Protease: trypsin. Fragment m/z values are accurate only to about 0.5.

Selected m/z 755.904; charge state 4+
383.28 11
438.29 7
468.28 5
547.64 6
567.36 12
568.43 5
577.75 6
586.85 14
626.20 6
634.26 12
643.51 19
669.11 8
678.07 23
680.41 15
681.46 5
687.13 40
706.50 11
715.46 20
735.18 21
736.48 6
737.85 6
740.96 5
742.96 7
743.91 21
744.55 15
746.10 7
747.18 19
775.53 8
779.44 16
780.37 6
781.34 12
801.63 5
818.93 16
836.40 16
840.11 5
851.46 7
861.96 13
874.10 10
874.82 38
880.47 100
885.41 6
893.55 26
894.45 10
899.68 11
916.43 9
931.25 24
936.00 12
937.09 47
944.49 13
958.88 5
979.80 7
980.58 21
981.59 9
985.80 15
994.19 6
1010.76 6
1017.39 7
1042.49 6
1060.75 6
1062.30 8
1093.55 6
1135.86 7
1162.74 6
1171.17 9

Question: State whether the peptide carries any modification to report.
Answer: Nope.

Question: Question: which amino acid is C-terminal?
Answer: Lysine [K].

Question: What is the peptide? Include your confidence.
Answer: VIGIPGDKIEYIDDKLTVNGEAIEYQK, almost certain

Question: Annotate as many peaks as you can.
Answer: 880.47 [y7], 937.09 [y25+++], 893.55 [b9], 747.18 [y13++], 818.93 [b23+++], 985.80 [b18++], 680.41 [y5], 861.96 [y15++ or b24+++], 781.34 [b22+++], 936.00 [b17++], 567.36 [y4], 383.28 [b4], 894.45 [b9 13C], 916.43 [b25+++], 1171.17 [b22++], 1135.86 [b21++], 438.29 [y3], 1042.49 [b19++], 885.41 [b16++], 568.43 [y4 13C], 681.46 [y5 13C]

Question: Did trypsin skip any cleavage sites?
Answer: Yes, 2: after K8 and K15.

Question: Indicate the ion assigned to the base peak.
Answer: Assignment for m/z 880.47: y7, i.e. the last 7 residues (EAIEYQK), charge 1+.

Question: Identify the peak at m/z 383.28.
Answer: The peak at m/z 383.28 comes from b4, that is, the first 4 residues (VIGI), charge 1+.